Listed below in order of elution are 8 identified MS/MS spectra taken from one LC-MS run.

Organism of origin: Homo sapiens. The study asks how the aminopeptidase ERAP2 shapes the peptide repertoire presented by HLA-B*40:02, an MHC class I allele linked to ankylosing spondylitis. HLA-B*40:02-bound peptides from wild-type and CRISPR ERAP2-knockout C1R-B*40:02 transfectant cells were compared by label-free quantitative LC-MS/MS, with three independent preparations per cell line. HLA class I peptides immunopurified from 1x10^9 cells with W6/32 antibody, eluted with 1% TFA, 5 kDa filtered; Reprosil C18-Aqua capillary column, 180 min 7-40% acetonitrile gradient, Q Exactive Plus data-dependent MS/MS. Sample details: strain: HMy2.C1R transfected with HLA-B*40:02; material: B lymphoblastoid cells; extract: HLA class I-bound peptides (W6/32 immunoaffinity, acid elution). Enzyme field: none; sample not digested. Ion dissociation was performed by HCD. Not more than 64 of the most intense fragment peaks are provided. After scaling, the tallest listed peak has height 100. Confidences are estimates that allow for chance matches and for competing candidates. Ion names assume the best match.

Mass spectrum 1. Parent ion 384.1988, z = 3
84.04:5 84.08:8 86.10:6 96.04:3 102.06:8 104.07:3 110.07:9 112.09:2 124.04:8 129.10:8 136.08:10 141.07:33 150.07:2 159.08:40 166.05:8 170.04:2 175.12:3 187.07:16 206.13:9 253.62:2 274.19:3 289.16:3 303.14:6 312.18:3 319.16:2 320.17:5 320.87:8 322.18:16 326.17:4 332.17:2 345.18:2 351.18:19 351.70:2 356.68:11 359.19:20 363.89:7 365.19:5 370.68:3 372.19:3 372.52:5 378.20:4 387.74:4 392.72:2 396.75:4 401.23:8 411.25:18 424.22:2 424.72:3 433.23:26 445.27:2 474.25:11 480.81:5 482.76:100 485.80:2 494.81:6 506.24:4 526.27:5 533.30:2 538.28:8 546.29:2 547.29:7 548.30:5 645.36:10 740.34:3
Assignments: imm(E-H2O) 84.04, imm(E) 102.06, imm(H) 110.07, imm(R-NH3) 112.09, imm(Y) 136.08, a2 159.08, b2 187.07, y3++ 206.13, b4++ 253.62, y2 274.19, int. YR 320.17, y7+++ 322.18, y8+++ 365.19, b6++ 370.68, prec-H2O+++ 378.20, y6-NH3++ 392.72, y6++ 401.23, y3 411.25, y7-NH3++ 474.25, y7++ 482.76, b4 506.24, y8-H2O++ 538.28, y8++ 547.29, y4 548.30, y5 645.36, b6 740.34
Ranking: {"GEYRPHHRV": "high, 99%"}
Monoisotopic mass: 1149.5792 Da; Backbone bonds with an ion: 7 of 8; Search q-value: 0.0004; From protein: Band 4.1-like protein 2 (EPB41L2, O43491); Neutral mass: 1149.575 Da; Residues whose order the peaks leave open: R8-V9

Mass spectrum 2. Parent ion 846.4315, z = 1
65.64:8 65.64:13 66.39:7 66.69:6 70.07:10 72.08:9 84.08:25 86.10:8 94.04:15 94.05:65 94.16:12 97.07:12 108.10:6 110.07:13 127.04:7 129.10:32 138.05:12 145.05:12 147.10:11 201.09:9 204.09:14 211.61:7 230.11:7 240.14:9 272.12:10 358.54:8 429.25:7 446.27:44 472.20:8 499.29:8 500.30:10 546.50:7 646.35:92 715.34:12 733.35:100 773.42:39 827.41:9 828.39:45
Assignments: imm(L/I) 86.10, b2 201.09, b3 272.12, y4-NH3 429.25, y4 446.27, b5 472.20, y6 646.35, b7 715.34
Ranking: {"AEAEASRL": "high, 98%"}
Monoisotopic mass: 845.4243 Da; Backbone bonds with an ion: 5 of 7; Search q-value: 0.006; From protein: Apolipoprotein L3 (APOL3, O95236); Neutral mass: 845.424 Da; Residues whose order the peaks leave open: A1-E2, S6-R7

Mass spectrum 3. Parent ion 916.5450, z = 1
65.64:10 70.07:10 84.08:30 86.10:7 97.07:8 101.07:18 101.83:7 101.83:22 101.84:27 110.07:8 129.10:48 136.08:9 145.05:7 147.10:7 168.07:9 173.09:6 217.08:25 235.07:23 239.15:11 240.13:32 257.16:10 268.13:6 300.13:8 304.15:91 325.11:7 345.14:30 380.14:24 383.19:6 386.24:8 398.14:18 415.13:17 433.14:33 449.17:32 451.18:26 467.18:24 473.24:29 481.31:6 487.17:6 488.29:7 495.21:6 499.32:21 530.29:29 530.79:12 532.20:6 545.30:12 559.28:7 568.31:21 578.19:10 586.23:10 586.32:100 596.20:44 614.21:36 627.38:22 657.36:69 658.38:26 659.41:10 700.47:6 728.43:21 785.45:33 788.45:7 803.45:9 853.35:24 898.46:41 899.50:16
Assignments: imm(K-NH3) 84.08, imm(L/I) 86.10, imm(Q) 101.07, b3 386.24, b4-H2O 481.31, b4 499.32, b5 627.38, y6 659.41, b6 728.43, b7 785.45, y7 788.45
Ranking: {"KEKIQTGL": "fairly high, 90%"}
Monoisotopic mass: 915.5389 Da; Backbone bonds with an ion: 7 of 7; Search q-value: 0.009; From protein: Ras GTPase-activating-like protein IQGAP1 (IQGAP1, P46940); Neutral mass: 915.538 Da; Residues whose order the peaks leave open: none

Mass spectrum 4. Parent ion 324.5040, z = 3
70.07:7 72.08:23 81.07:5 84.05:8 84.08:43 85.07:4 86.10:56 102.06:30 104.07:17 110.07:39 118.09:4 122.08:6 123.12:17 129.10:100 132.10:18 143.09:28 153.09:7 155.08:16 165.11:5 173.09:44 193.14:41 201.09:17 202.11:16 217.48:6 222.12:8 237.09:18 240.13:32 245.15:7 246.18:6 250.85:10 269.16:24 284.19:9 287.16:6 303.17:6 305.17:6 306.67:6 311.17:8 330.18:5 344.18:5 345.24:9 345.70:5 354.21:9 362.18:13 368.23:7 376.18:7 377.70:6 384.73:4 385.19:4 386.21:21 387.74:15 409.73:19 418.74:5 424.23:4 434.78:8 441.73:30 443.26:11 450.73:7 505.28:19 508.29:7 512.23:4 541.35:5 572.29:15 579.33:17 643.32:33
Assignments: imm(V) 72.08, imm(E-H2O) 84.05, imm(K-NH3) 84.08, imm(L/I) 86.10, imm(E) 102.06, imm(H) 110.07, y1 132.10, a2 173.09, b2 201.09, y2 269.16, prec-CH4SO+++ 303.17, b3-H2O 311.17, y7-CH4SO++ 354.21, y3 368.23, y7-NH3++ 377.70, y7++ 386.21, y8-CH4SO++ 418.74, y8-H2O++ 441.73, y8++ 450.73, y5-CH4SO 508.29, y5 572.29, y6-CH4SO 579.33, y6 643.32
Ranking: {"AEKAGM(ox)VHL": "high, 99%"}
Monoisotopic mass: 970.4906 Da; Backbone bonds with an ion: 7 of 8; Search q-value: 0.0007; From protein: Metalloendopeptidase OMA1, mitochondrial (OMA1, Q96E52); Neutral mass: 970.490 Da; Residues whose order the peaks leave open: G5-M6

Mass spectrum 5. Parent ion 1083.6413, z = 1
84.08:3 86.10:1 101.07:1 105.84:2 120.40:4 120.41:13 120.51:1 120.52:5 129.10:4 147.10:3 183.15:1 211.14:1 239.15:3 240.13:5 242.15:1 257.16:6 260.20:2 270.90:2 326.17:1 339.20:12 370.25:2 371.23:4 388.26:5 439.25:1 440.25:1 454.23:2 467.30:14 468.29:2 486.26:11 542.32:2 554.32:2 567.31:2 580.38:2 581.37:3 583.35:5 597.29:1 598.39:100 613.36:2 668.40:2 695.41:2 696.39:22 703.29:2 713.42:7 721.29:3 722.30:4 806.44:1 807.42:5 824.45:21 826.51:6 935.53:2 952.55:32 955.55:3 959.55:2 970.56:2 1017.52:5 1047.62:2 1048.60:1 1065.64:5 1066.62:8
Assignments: imm(K-NH3) 84.08, imm(L/I) 86.10, imm(Q) 101.07, int. PI-CO 183.15, int. PI 211.14, int. IQ 242.15, int. QK 257.16, y2 260.20, int. LDP 326.17, int. PIQ 339.20, y3-H2O 370.25, b3 371.23, y3 388.26, int. LDPI 439.25, int. DPIQ 454.23, int. PIQK 467.30, b4 486.26, y5-NH3 581.37, y5 598.39, a6 668.40, y6-H2O 695.41, b6 696.39, y6 713.42, b7-H2O 806.44, b7-NH3 807.42, b7 824.45, y7 826.51, b8-NH3 935.53, b8 952.55, y8 955.55, prec-H2O 1065.64, prec-NH3 1066.62
Ranking: {"KELDPIQKL": "high, 99%"}
Monoisotopic mass: 1082.6336 Da; Backbone bonds with an ion: 7 of 8; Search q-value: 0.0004; From protein: ATP synthase peripheral stalk subunit F6, mitochondrial (ATP5PF, P18859); Neutral mass: 1082.634 Da; Residues whose order the peaks leave open: P5-I6

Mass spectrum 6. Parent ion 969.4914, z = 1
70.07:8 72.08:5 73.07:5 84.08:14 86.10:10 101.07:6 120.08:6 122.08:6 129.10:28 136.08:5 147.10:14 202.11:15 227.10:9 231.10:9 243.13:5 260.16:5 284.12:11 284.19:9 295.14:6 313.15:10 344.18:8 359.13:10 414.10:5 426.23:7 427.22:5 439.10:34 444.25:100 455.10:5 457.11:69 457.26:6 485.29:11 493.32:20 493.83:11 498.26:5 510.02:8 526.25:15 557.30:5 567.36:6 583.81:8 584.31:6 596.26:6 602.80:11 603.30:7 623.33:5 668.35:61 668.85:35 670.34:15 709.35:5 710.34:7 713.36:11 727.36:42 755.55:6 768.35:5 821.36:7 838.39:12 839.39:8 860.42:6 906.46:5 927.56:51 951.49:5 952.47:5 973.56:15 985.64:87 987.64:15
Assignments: imm(P) 70.07, imm(L/I) 86.10, imm(Q) 101.07, b2 243.13, y2 260.16, int. EGP 284.12, int. PSQ-H2O 295.14, int. PSQ 313.15, y4-H2O 426.23, y4-NH3 427.22, y4 444.25, a5 498.26, b5 526.25, y6 670.34, y7-H2O 709.35, b7 710.34, y7 727.36, b8-NH3 821.36, b8 838.39, y8-NH3 839.39, prec-H2O 951.49, prec-NH3 952.47
Ranking: {"LEGPEPSQL": "high, 99%"}
Monoisotopic mass: 968.4815 Da; Backbone bonds with an ion: 5 of 8; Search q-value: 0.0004; From protein: Importin subunit beta-1 (KPNB1, Q14974); Neutral mass: 968.484 Da; Residues whose order the peaks leave open: L1-E2, P4-E5, P6-S7

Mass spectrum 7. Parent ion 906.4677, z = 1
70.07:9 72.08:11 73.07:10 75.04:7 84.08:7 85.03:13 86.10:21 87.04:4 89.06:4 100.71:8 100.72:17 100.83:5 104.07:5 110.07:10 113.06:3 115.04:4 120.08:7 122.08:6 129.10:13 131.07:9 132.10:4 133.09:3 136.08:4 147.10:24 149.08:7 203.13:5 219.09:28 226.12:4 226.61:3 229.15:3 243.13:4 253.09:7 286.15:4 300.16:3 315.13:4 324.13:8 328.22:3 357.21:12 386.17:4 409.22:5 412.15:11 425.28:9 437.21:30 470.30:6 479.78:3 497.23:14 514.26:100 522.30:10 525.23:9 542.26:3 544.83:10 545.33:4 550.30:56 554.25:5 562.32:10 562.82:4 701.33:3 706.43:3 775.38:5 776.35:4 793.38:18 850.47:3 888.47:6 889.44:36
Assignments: imm(L/I) 86.10, imm(F) 120.08, y1 132.10, b2 286.15, b4-NH3 497.23, b4 514.26, b5-NH3 554.25, b6-NH3 701.33, b7 775.38, prec-H2O 888.47, prec-NH3 889.44
Ranking: {"RELDGFGL": "fairly high, 90%"}
Monoisotopic mass: 905.4607 Da; Backbone bonds with an ion: 3 of 7; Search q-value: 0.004; From protein: Cell division cycle protein 23 homolog (CDC23, Q9UJX2); Neutral mass: 905.460 Da; Residues whose order the peaks leave open: R1-E2, L3-D4, G5-G7

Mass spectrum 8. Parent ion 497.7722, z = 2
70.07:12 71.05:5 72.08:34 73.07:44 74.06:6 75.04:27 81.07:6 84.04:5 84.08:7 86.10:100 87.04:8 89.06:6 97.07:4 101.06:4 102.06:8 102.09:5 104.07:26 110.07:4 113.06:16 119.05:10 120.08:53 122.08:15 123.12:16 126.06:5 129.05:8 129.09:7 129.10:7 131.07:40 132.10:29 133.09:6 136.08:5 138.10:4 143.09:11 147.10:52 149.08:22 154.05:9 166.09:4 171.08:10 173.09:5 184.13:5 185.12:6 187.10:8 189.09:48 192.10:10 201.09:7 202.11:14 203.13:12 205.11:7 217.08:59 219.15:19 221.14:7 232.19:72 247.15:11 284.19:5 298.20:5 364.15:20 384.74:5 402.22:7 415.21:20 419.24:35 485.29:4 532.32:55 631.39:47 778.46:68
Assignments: imm(P) 70.07, imm(V) 72.08, imm(E-H2O) 84.04, imm(L/I) 86.10, imm(E) 102.06, imm(F) 120.08, y1 166.09, a2 189.09, b2 217.08, int. FV-CO 219.15, int. FV 247.15, b3 364.15, y3-NH3 402.22, y3 419.24, y4 532.32, y5 631.39, y6 778.46
Ranking: {"SEFVLPRF": "high, 99%"}
Monoisotopic mass: 993.5284 Da; Backbone bonds with an ion: 5 of 7; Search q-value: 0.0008; From protein: E3 ubiquitin-protein ligase UBR3 (UBR3, Q6ZT12); Neutral mass: 993.530 Da; Residues whose order the peaks leave open: S1-E2, P6-R7